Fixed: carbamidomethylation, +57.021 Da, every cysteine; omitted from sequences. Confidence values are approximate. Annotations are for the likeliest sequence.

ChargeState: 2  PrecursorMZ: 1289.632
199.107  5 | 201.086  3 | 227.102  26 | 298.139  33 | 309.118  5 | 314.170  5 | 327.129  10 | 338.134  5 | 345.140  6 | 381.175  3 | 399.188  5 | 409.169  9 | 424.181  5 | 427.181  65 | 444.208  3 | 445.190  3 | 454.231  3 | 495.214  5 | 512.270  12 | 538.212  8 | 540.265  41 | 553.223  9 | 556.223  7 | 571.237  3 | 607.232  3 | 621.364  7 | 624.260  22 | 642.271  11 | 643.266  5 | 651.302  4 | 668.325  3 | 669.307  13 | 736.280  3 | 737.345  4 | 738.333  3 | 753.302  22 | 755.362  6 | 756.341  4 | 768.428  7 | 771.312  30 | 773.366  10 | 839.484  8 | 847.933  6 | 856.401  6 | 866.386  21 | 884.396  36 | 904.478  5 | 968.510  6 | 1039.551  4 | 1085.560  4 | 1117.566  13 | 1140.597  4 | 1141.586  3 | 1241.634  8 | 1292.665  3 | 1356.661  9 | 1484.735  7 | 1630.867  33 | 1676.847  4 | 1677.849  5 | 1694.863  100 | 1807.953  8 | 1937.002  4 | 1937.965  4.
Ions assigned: 621.364 (y5), 768.428 (y6 +F), 968.510 (y8 +EA), 1039.551 (y9 +A), 1140.597 (y10 +T), 1241.634 (y11 +T), 1356.661 (y12 +D), 1484.735 (y13 +Q), 1694.863 (y15 +PL), 847.933 (y15²⁺), 1807.953 (y16 +I), 904.478 (y16²⁺), 1937.002 (y17 +E), 1117.566 (y20²⁺ +PEA), 345.140 (b3 +ESQ), 571.237 (b5 +PE), 642.271 (b6 +A), 771.312 (b7 +E), 884.396 (b8 +I), 1292.665 (y12-CH4SO), 1630.867 (y15-CH4SO), 1676.847 (y15-H2O), 1677.849 (y15-NH3), 1085.560 (y20-CH4SO²⁺), 327.129 (b3-H2O), 424.181 (b4-H2O), 553.223 (b5-H2O), 624.260 (b6-H2O), 753.302 (b7-H2O), 866.386 (b8-H2O), 856.401 (a8), 199.107 (internal-PE-CO), 201.086 (internal-EA), 227.102 (internal-PE), 298.139 (internal-PEA), 314.170 (internal-AEI), 427.181 (internal-PEAE), 454.231 (internal-PLQD), 540.265 (internal-PEAEI)
Best candidate: ESQPEAEIPLQDTTAEAFTM(+15.99)LLK - 99%
Calculated monoisotopic mass: 2577.2520 Da
Matched intensity: 81%
Cleavages seen: 13 of 22
Species: Homo sapiens
Stretches of unproven order: E1-Q3, P4-E5, P9-L10, E16-A17, T19-K23

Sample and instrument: Organism of origin: Homo sapiens. The peptides come from proteins digested with trypsin. Fragmented by HCD.